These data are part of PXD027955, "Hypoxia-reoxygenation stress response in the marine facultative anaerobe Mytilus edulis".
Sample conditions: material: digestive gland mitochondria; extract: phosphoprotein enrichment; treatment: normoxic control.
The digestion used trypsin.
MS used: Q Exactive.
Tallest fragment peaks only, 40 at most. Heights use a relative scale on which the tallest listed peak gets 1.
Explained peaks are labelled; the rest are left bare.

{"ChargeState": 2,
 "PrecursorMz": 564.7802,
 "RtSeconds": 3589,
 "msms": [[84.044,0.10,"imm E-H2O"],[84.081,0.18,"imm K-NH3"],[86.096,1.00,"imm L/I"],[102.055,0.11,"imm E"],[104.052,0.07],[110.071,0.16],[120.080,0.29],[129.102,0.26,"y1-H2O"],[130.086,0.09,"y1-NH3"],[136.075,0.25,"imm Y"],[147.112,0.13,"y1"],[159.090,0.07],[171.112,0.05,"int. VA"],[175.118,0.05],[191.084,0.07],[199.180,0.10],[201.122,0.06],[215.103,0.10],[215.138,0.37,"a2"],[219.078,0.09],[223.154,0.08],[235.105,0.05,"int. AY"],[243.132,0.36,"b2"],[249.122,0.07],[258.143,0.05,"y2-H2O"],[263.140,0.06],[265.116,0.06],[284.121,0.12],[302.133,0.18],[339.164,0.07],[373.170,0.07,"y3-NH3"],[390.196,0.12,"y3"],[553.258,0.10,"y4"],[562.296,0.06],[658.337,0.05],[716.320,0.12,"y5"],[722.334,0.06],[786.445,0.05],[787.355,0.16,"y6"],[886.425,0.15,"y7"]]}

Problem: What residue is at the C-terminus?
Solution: K, that is, lysine.

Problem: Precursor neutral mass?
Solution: With 1.00728 as the proton mass, (m/z − 1.00728) × 2 = 1127.546 Da.

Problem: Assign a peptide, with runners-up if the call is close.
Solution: LEVAYYNEK
Chance of being right: 0.99

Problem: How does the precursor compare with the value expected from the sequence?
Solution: Theory gives m/z 564.7822; the error is then -3.6 ppm.

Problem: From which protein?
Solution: VPS13A_C (MEDL_35130, A0A8S3SSJ1), residues 1153 to 1161.

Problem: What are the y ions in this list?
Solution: y1, y3, y4, y5, y6 and y7.

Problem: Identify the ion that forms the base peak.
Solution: The signal at m/z 86.096 corresponds to imm L/I, namely the immonium ion of leucine or isoleucine.